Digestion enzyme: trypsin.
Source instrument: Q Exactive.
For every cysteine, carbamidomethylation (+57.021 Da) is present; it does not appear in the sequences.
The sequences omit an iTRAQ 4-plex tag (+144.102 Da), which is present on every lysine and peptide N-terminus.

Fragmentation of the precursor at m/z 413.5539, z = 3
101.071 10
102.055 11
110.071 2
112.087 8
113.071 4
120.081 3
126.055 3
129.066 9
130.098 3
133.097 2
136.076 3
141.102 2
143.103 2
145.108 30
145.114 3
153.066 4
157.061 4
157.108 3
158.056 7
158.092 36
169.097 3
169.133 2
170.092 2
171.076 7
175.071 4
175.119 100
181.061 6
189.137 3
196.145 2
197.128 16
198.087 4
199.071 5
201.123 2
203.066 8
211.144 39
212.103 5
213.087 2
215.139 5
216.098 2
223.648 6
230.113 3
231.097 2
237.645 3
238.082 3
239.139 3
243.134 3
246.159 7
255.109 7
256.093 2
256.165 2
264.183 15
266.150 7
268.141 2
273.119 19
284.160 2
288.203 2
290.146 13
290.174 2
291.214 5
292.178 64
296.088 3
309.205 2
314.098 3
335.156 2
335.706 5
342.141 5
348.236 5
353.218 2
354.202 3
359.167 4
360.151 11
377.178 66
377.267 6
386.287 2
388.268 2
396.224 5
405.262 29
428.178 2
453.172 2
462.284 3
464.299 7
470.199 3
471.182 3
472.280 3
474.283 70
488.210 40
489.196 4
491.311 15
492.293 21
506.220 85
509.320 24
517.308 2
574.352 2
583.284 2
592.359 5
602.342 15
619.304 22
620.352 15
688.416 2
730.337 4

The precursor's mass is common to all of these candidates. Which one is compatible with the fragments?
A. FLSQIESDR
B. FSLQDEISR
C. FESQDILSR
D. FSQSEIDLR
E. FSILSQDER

FLSQIESDR, choice A.

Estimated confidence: high, 99%
Fragment annotation:
y1 175.119
y4 506.220
b3-H2O 474.283
y3 377.178
b1 292.178
y4-H2O 488.210
y1-NH3 158.092
intact tag 145.108
b2 405.262
y5 619.304
b3 492.293
y2-NH3 273.119
b4-H2O 602.342
a1 264.183
b4 620.352
y2 290.146
y3-NH3 360.151
Imm-E 102.055
Imm-Q 101.071
Imm-R-NH3 112.087
int. SD 203.066
a3 464.299
a2 377.267
a4 592.359
int. IE-CO 215.139
int. SD-CO 175.071
y4-NH3 489.196
y6-NH3 730.337
y3-H2O 359.167
int. SQ-H2O 198.087
int. IE 243.134
Imm-F 120.081
y1-H2O 157.108
int. LS 201.123
int. SQ 216.098